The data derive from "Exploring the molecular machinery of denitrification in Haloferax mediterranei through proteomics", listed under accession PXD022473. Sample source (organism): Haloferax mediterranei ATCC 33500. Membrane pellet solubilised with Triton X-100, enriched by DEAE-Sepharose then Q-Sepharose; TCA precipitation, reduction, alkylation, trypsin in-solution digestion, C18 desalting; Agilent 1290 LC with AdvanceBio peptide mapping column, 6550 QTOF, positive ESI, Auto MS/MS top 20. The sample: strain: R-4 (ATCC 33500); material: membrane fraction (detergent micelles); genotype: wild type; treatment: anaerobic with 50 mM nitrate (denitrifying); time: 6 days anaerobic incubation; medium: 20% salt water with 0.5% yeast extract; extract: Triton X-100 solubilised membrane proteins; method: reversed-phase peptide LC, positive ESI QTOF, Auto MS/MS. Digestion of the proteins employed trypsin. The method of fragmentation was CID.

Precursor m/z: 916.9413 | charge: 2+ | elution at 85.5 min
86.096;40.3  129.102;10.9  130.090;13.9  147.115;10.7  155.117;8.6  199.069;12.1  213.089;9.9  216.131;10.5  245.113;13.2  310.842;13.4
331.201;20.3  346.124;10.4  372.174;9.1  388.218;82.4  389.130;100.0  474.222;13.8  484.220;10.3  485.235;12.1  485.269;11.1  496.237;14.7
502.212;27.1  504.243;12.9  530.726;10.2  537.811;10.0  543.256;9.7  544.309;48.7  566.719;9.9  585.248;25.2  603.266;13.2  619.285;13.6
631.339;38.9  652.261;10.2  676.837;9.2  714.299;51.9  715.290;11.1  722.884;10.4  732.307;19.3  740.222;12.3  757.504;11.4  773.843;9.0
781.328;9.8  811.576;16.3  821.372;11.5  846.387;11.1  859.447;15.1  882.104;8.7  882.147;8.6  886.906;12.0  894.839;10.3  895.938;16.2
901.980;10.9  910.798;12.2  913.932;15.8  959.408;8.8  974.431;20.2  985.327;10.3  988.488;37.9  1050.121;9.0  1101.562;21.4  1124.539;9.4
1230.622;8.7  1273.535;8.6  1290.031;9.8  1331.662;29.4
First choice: (+43.01)-SEEITELEDISGVGPSK 0.85
Modified residues: carbamylation on the N-terminus
Molecular formula: C76H125N19O33
Precursor mass error: -0.4 ppm
Intensity explained: 59%
Bond coverage: 11 of 16
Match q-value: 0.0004
Precursor neutral mass: 1831.868 Da
Peak identities:
* 86.096 = immonium L/I
* 129.102 = y1-H2O+
* 147.115 = y1+
* 216.131 = y2-H2O+
* 331.201 = y3+
* 372.174 = internal EEI
* 388.218 = y4+
* 389.130 = b3+
* 474.222 = a4+
* 502.212 = b4+
* 544.309 = y6+
* 585.248 = b5-H2O+
* 603.266 = b5+
* 631.339 = y7+
* 714.299 = b6-H2O+
* 722.884 = y14++
* 732.307 = b6+
* 859.447 = y9+
* 974.431 = b8+
* 988.488 = y10+
* 1101.562 = y11+
* 1230.622 = y12+
* 1331.662 = y13+